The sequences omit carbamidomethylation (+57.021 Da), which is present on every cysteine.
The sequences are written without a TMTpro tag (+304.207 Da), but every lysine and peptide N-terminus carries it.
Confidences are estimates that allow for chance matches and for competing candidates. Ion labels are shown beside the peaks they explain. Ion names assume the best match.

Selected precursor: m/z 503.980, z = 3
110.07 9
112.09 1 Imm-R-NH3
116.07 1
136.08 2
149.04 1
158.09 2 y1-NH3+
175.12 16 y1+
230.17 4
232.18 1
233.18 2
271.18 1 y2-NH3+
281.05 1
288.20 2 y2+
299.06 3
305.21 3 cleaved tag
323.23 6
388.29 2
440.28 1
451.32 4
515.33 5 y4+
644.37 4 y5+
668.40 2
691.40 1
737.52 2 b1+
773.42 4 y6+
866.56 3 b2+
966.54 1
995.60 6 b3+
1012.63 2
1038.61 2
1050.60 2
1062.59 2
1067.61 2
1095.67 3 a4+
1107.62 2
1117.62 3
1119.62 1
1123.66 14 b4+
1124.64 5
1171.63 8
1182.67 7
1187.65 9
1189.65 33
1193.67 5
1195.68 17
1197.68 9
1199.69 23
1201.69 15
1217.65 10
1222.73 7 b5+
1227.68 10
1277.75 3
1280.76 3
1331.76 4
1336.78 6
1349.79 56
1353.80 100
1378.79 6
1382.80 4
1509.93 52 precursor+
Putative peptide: KEEQVLR
Match probability: 90%
Modifications: only the fixed ones
Calculated monoisotopic mass: 1508.9172 Da
Bonds covered: 6 of 6
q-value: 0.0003
Protein: Unconventional myosin-Va (Myo5a, Q9QYF3)
Position in protein: 1179-1185
Organism: Rattus norvegicus
Neutral mass: 1508.918 Da

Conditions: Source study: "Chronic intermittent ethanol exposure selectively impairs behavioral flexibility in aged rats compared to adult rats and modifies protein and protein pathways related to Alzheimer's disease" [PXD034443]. Sample: Rattus norvegicus. The sample: material: hippocampus; time: young adult (8 weeks old at start); tmt mix: ethanol gavage and water gavage rats; fraction: 2. enzyme=trypsin. Acquisition instrument: Q Exactive HF.